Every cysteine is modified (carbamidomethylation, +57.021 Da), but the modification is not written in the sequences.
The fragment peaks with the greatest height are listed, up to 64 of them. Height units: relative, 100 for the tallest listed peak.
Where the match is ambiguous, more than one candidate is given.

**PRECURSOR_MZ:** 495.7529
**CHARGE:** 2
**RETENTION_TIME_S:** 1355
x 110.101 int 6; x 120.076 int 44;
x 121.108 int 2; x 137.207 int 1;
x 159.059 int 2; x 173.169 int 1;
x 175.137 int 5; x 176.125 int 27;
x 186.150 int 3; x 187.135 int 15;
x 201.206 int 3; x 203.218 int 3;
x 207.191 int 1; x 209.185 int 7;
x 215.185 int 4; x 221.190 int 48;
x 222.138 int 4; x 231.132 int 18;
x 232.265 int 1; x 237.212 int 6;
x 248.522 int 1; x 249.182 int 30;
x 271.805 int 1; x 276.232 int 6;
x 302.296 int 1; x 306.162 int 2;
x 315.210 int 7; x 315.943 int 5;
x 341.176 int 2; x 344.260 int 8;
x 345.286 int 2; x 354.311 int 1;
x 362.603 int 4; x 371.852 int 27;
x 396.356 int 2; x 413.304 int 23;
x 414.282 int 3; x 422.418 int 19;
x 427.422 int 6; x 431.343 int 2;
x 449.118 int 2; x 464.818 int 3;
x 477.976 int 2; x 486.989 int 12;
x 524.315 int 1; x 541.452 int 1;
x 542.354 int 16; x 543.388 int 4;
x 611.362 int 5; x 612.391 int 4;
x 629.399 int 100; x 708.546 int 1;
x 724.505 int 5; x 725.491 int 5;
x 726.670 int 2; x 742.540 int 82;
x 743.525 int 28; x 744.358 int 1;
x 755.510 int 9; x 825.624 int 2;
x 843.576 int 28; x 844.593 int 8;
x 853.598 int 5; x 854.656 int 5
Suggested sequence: FTISEHTR [about even]
Precursor neutral mass: 989.491 Da
Fragment ions: -

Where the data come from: Experimental condition: run type: standard. The fragments were produced by HCD. Sample: chemically synthesised peptides.